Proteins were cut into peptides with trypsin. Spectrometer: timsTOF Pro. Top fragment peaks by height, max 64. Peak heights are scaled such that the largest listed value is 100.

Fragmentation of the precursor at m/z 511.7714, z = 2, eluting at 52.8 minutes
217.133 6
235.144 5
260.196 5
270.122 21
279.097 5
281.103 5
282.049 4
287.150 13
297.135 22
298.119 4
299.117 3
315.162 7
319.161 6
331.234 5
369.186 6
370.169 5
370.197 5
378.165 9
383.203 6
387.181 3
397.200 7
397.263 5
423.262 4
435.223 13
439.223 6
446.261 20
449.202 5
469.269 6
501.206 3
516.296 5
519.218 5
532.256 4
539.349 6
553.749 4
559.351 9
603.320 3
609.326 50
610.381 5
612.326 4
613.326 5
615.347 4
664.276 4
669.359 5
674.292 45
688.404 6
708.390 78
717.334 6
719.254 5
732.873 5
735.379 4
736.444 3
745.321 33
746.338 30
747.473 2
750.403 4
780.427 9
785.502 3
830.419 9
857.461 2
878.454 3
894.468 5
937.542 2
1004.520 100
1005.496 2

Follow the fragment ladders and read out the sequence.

Taking the precursor at m/z 511.7714 with its charge of 2+, we get a neutral mass of 1021.528 Da.

y ladder (C-terminus first), start = water + proton (19.018):
y2 260.196: +241.178 = possibly K + L/I
y3 331.234: +71.038 = A
y4 446.261: +115.027 = D
y5 609.326: +163.065 = Y
y6 708.390: +99.064 = V
y7 894.468: +186.078 = W
Step from the last y ion to MH+: 128.07 = Q

From these steps alone: QWVYDA[gap 241.178].

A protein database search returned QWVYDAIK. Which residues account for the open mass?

241.178: IK, 241.179 by calculation
Calculated mass 1021.523 Da; observed 1021.528 Da.

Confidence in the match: almost certain, 99%
Labelled peaks:
m/z 260.196: y2
m/z 279.097: int YD
m/z 287.150: a2
m/z 297.135: b2-H2O
m/z 298.119: b2-NH3
m/z 331.234: y3
m/z 378.165: int VYD
m/z 439.223: y7-NH3(2+)
m/z 446.261: y4
m/z 449.202: int VYDA
m/z 609.326: y5
m/z 674.292: b5-H2O
m/z 708.390: y6
m/z 745.321: b6-H2O
m/z 894.468: y7